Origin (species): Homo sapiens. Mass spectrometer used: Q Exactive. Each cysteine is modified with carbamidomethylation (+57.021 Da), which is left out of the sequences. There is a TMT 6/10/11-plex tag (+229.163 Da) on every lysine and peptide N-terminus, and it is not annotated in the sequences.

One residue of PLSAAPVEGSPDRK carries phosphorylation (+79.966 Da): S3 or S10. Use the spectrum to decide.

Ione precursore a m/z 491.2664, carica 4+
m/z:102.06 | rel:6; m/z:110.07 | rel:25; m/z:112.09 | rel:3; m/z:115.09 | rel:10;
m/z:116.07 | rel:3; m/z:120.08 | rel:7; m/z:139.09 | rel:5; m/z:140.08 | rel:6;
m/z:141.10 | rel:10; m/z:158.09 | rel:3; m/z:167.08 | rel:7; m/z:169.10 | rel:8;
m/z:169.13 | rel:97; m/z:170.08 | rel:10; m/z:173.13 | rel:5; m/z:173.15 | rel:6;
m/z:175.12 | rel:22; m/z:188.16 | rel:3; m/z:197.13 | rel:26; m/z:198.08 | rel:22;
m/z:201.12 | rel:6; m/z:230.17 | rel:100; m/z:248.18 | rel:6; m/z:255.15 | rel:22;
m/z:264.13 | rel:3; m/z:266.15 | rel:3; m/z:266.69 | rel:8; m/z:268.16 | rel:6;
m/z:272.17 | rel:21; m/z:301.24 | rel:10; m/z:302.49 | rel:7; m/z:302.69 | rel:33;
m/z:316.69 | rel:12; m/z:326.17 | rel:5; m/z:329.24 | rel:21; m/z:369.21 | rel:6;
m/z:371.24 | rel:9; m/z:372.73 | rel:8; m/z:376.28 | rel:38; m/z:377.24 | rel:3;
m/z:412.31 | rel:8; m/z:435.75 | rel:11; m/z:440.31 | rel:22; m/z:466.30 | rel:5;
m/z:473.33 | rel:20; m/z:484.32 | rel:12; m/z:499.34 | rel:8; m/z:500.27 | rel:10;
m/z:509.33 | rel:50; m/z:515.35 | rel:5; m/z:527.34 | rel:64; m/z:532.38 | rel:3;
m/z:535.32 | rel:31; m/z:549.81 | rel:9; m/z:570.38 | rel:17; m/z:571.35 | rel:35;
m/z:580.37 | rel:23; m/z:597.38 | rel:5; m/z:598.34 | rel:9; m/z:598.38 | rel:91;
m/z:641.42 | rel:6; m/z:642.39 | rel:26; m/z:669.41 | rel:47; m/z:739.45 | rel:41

The modification must be on S10, not on S3, to fit b3 at 527.34, b4 at 598.38 and b5 at 669.41. S10 carries the modification: PLSAAPVEGS(+79.97)PDRK.

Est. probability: 99%
Annotated peaks: immonium E = 102.06, immonium R-NH3 = 112.09, cleaved tag = 230.17, y2^2+ = 266.69, internal APV = 268.16, internal PVE = 326.17, y4^2+ = 372.73, y1 = 376.28, a2 = 412.31, y6-H3PO4^2+ = 435.75, b2 = 440.31, a3 = 499.34, y7-H3PO4^2+ = 500.27, b3-H2O = 509.33, y2-NH3 = 515.35, b3 = 527.34, y2 = 532.38, y8-H3PO4^2+ = 549.81, a4 = 570.38, b4-H2O = 580.37, y9-H3PO4^2+ = 598.34, b4 = 598.38, a5 = 641.42, b5 = 669.41